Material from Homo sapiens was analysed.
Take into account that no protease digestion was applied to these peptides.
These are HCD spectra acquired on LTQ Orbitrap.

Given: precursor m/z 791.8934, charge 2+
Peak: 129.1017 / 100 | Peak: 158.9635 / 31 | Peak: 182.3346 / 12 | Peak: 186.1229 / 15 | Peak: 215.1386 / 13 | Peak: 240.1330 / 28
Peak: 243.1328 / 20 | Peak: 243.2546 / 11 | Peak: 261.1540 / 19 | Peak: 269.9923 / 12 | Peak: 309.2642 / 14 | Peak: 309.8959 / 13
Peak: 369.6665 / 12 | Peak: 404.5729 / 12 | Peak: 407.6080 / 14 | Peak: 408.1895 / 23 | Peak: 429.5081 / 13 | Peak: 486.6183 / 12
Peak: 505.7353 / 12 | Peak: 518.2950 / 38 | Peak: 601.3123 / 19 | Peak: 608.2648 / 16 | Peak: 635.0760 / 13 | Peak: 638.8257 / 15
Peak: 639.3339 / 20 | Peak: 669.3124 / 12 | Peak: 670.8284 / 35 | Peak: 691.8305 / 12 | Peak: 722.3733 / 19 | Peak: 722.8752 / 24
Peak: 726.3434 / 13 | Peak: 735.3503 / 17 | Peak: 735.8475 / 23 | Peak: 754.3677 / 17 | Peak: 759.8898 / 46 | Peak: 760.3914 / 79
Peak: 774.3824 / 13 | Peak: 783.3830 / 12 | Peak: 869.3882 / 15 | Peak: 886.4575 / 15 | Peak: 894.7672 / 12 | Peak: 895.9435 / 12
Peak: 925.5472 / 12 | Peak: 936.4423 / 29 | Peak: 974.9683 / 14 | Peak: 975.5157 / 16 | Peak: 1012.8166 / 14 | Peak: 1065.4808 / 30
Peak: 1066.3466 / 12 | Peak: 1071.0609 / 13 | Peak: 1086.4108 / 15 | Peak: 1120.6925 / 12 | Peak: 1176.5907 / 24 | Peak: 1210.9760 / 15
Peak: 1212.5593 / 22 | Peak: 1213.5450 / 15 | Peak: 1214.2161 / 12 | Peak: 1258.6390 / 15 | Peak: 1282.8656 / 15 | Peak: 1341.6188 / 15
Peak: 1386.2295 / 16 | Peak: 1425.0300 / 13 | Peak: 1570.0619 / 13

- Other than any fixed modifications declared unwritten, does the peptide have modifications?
  Yes, the peptide bears oxidation on M11.

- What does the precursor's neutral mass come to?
  1581.772 Da = 2 × (m/z − 1.00728).

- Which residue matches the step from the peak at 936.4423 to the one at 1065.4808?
  The spacing of 129.0385 matches glutamate (E), whose residue mass is 129.0426.

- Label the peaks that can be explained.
  261.1540  y3
408.1895  y4
608.2648  y6
936.4423  y9
1065.4808  y10
1212.5593  y11
670.8284  y12++
735.3503  y13++
243.1328  b2
518.2950  b4
975.5157  b8
754.3677  b13++
186.1229  y2-H2O
638.8257  y12-CH4SO++
726.3434  y13-H2O++
886.4575  b7-H2O
1258.6390  b11-CH4SO
215.1386  a2
759.8898  p-CH4SO++
783.3830  p-NH3++
639.3339  y12-CH4SO++ isotope
735.8475  y13++ isotope
760.3914  p-CH4SO++ isotope
1213.5450  y11 isotope

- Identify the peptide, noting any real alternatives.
  1. IEKFEKEAAEM(ox)GKG (very strong)

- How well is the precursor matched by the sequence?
  From the calculated m/z, 791.8927, an error of +0.9 ppm follows.

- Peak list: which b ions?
  b2, b4, b8 and b13.

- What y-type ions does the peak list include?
  y3, y4, y6, y9, y10, y11, y12 and y13.

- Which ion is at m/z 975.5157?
  At m/z 975.5157: b8, corresponding to the first 8 residues (IEKFEKEA), charge 1+.